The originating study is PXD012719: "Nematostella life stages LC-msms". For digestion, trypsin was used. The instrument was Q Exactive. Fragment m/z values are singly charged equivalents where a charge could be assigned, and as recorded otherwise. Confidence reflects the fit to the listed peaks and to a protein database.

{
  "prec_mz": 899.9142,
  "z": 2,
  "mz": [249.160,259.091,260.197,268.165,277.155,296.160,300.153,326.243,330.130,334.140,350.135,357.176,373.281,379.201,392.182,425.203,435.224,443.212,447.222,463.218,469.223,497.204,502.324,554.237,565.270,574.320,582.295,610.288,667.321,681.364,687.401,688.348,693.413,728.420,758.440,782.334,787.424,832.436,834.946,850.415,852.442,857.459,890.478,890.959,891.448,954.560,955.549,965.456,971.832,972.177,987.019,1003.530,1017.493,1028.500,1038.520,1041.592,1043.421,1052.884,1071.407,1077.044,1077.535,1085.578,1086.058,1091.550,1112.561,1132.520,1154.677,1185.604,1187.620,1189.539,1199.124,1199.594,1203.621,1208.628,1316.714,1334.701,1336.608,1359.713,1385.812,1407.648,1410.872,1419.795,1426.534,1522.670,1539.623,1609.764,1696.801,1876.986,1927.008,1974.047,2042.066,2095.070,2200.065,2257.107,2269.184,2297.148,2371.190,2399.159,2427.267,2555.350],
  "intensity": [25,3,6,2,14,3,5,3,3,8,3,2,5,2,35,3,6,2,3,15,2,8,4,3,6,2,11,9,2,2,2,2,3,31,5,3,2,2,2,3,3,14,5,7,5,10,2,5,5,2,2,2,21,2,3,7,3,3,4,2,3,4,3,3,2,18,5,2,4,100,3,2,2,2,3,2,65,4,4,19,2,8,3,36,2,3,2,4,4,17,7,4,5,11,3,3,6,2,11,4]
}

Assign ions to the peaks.
260.197 -> y2 +IK | 373.281 -> y3 +L | 502.324 -> y4 +E | 728.420 -> y6 +PE | 857.459 -> y7 +E | 1017.493 -> y8 +C[+57.0215] | 1132.520 -> y9 +D | 1189.539 -> y10 +G | 1336.608 -> y11 +F | 1407.648 -> y12 +A | 1522.670 -> y13 +D | 277.155 -> b2 +YL | 392.182 -> b3 +D | 463.218 -> b4 +A | 610.288 -> b5 +F | 782.334 -> b7 +GD | 1071.407 -> b9 +C[+57.0215]E | 1539.623 -> b13 | 249.160 -> a2 | 435.224 -> a4 | 582.295 -> a5 | 1043.421 -> a9 | 259.091 -> internal EE | 300.153 -> internal LDA | 334.140 -> internal DAF | 447.222 -> internal LDAF

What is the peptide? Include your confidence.
  YLDAFGDC[+57.0215]EPEELIK [99%]

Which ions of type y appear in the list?
y2, y3, y4, y6, y7, y8, y9, y10, y11, y12 and y13.